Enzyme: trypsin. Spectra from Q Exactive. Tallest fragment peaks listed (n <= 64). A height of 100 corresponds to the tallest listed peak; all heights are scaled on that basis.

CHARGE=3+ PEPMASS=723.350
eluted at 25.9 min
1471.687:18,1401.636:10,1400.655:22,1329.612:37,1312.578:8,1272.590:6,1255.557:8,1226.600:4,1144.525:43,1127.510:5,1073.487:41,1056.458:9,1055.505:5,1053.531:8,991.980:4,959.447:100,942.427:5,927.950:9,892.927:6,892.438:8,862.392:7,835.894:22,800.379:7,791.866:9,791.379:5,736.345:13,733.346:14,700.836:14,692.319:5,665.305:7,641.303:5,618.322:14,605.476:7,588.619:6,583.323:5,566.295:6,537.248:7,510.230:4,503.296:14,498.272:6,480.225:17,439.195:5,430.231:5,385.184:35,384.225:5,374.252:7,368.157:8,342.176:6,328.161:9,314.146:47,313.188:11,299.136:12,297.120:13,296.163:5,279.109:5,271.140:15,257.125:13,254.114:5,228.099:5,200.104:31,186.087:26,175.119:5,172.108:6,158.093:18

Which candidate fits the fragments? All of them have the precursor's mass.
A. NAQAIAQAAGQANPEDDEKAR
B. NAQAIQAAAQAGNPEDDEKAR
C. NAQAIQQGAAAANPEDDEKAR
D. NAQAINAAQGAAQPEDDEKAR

A - NAQAIAQAAGQANPEDDEKAR.

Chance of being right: 99%
Fragment annotation:
175.119 → y1 +R
374.252 → y3 +KA
503.296 → y4 +E
618.322 → y5 +D
733.346 → y6 +D
862.392 → y7 +E
959.447 → y8 +P
480.225 → y8^2+
1073.487 → y9 +N
537.248 → y9^2+
1144.525 → y10 +A
1272.590 → y11 +Q
1329.612 → y12 +G
665.305 → y12^2+
1400.655 → y13 +A
700.836 → y13^2+
1471.687 → y14 +A
736.345 → y14^2+
800.379 → y15^2+ +Q
835.894 → y16^2+ +A
892.438 → y17^2+ +I
927.950 → y18^2+ +A
991.980 → y19^2+ +Q
186.087 → b2 +NA
314.146 → b3 +Q
385.184 → b4 +A
498.272 → b5 +I
942.427 → y8-NH3
1056.458 → y9-NH3
1127.510 → y10-NH3
1255.557 → y11-NH3
1312.578 → y12-NH3
692.319 → y13-NH3^2+
791.379 → y15-H2O^2+
791.866 → y15-NH3^2+
297.120 → b3-NH3
368.157 → b4-NH3
158.093 → a2
172.108 → internal-AQ-CO
200.104 → internal-AQ
257.125 → internal-AGQ
271.140 → internal-AQA
313.188 → internal-QAI
328.161 → internal-QAAG
342.176 → internal-AQAA
384.225 → internal-AQAI